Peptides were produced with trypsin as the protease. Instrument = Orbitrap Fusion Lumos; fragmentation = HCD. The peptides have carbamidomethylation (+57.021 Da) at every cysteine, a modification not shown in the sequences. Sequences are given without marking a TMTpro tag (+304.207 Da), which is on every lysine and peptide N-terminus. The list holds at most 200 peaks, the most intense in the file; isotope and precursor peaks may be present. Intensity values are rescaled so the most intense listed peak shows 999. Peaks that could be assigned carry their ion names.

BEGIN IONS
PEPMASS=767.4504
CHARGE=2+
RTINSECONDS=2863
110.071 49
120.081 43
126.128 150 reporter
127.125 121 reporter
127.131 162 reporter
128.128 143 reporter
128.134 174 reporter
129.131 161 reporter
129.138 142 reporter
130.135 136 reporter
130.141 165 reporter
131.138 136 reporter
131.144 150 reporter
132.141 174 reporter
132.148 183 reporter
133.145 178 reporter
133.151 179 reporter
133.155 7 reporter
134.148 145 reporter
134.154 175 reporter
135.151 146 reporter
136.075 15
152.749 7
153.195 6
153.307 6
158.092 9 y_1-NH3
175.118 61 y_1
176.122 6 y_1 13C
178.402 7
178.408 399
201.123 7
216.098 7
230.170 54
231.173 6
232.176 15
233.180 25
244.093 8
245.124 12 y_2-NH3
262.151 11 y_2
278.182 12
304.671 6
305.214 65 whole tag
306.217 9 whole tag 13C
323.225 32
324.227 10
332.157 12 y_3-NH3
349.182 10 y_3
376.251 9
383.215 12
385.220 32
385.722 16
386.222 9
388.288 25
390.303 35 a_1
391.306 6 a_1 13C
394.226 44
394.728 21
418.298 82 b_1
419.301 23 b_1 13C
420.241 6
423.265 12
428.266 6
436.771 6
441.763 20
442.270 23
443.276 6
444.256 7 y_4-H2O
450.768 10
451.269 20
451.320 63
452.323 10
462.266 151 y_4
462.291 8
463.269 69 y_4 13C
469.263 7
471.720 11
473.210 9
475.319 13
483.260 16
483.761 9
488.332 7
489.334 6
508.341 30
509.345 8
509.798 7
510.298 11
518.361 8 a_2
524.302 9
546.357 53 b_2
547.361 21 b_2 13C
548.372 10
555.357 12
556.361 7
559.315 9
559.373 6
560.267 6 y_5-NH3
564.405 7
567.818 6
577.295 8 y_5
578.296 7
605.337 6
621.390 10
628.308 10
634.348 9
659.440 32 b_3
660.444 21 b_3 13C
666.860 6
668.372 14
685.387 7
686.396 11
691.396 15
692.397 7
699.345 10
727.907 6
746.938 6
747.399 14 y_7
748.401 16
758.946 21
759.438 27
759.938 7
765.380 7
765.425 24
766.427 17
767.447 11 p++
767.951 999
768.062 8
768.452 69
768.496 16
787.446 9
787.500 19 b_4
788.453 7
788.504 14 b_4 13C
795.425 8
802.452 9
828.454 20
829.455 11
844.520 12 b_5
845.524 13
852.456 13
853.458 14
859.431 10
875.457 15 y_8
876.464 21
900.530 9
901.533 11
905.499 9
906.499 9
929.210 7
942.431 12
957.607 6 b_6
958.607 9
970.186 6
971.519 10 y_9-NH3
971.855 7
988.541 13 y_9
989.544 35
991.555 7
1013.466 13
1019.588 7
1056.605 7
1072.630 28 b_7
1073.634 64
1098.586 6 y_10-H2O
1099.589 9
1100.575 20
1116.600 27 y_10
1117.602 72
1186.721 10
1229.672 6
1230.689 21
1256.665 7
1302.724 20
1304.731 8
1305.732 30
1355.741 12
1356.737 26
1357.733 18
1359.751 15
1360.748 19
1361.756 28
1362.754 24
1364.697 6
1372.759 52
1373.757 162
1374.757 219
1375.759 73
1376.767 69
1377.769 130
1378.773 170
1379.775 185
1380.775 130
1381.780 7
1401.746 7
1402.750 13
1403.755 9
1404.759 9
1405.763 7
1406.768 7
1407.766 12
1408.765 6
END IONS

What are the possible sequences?
LQLQGLDLSSR, probability 0.99

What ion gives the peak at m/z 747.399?
What appears at m/z 747.399 is y_7, namely the last 7 residues (GLDLSSR), charge 1+.

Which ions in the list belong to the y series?
y1, y2, y3, y4, y5, y7, y8, y9 and y10.

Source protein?
Centromere protein F (CENPF, P49454), residues 1643 to 1653.